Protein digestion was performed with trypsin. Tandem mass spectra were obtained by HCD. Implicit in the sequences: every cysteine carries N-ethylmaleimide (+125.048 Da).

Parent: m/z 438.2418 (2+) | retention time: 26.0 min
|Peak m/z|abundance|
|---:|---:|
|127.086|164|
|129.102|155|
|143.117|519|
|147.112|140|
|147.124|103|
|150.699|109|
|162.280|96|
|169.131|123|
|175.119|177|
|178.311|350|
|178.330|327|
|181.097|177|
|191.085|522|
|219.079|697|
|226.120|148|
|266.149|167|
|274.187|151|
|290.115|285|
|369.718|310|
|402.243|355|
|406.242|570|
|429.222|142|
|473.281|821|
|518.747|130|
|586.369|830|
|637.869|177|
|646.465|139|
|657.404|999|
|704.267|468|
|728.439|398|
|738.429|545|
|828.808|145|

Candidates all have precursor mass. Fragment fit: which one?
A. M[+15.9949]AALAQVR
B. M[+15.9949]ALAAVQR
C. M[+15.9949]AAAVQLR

A: M[+15.9949]AALAQVR.

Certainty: 99%
Peak assignments:
175.119  y1
274.187  y2
402.243  y3
473.281  y4
586.369  y5
657.404  y6
728.439  y7
219.079  b2
290.115  b3
226.120  b3-64
191.085  a2
406.242  parent-64^2